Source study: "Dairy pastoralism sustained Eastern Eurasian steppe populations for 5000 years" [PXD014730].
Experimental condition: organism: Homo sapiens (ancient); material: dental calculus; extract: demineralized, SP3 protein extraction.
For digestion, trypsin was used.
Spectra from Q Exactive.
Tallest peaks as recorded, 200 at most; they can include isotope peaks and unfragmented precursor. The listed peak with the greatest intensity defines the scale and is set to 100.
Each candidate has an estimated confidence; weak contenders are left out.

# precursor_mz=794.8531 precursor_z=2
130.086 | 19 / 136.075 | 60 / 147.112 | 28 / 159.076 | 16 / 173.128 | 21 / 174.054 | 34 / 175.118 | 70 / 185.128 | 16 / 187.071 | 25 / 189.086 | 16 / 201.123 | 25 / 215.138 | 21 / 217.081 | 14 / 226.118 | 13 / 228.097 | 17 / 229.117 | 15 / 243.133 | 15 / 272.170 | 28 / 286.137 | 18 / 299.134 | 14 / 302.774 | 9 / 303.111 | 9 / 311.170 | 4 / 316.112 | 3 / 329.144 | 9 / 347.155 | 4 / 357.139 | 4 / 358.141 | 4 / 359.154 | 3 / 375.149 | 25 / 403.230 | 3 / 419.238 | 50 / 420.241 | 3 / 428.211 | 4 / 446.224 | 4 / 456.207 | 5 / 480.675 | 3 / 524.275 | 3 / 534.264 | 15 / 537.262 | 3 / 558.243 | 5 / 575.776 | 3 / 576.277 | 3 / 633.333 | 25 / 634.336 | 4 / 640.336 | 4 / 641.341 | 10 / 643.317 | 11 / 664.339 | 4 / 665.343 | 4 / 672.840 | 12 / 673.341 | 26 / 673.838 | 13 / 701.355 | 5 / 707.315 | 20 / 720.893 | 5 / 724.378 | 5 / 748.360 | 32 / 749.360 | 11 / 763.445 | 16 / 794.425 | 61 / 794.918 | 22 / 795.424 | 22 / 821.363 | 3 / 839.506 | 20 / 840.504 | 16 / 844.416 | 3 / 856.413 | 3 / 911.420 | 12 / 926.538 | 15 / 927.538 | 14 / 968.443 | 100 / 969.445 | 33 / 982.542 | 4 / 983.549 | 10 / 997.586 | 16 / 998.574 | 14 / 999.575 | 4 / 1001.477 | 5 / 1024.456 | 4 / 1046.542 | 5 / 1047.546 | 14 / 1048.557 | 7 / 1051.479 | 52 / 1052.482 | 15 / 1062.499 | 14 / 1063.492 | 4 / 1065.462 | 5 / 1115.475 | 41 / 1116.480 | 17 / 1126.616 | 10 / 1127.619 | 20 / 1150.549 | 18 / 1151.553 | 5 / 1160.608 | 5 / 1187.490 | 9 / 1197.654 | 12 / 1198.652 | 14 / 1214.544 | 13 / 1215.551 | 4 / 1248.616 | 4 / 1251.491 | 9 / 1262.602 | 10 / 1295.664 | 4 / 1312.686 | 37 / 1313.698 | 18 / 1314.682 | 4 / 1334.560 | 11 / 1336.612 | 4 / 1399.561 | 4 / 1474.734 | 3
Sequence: STGEVM[+15.9949]GYDVDFPR 99%
Mass error: +2.6 ppm; Explained intensity: 43%; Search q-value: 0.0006; Measured neutral mass: 1587.692 Da
Ion assignments: y1 175.118; y2 272.170; y3 419.238; y4 534.264; y5 633.333; y6 748.360; y7 911.420; y8 968.443; y9 1115.475; y9++ 558.243; y10 1214.544; b2 189.086; b4 375.149; y9-CH4SO 1051.479; y10-CH4SO 1150.549; y12-CH4SO 1336.612; b3-H2O 228.097; b4-H2O 357.139; b5-H2O 456.207; a4 347.155; internal-GEV 286.137; imm Y 136.075; y3 M+1 420.241; y5 M+1 634.336; y6 M+1 749.360; y8 M+1 969.445; y9-CH4SO M+1 1052.482; y9 M+1 1116.480; y10-CH4SO M+1 1151.553; y10 M+1 1215.551